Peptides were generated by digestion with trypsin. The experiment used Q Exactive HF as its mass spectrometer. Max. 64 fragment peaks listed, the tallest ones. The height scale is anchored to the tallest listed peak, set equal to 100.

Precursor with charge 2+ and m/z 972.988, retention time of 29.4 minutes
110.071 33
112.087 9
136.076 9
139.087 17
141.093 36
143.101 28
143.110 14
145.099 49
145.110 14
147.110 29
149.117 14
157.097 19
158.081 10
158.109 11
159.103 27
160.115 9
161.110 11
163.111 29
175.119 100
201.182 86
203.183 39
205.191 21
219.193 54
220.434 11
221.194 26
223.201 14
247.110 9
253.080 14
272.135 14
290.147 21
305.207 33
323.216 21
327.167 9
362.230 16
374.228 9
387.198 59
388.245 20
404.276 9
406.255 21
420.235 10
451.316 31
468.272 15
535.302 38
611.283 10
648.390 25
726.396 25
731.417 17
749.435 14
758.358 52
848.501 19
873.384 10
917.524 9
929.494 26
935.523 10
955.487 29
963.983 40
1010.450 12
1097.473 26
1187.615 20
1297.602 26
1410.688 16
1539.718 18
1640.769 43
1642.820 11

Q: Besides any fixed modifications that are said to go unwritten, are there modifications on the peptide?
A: The answer is yes: an iTRAQ 8-plex tag on the N-terminus and deamidation on N13.

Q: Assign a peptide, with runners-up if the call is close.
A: (+304.21)-TELTVSHDFSHPN(+0.98)R
Match confidence: 98%

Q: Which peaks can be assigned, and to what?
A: 110.071 immonium H, 112.087 immonium R-17, 175.119 y1, 272.135 y2-18, 290.147 y2, 387.198 y3, 406.255 b1, 535.302 b2, 611.283 y5, 648.390 b3, 731.417 b4-18, 749.435 b4, 758.358 y6, 848.501 b5, 873.384 y7, 917.524 b6-18, 935.523 b6, 963.983 prec-18^2, 1010.450 y8, 1097.473 y9, 1187.615 b8, 1297.602 y11, 1410.688 y12, 1539.718 y13

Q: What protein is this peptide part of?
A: Beta-1,3-glucan-binding protein (P81182), residues 791 to 804 (not unique: other genes encoding it, 2).

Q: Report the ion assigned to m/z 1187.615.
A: The ion b8 gives the peak at m/z 1187.615; it corresponds to the first 8 residues (TELTVSHD), charge 1+.

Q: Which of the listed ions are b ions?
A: b1, b2, b3, b4, b5, b6 and b8.

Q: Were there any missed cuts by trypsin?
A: None present.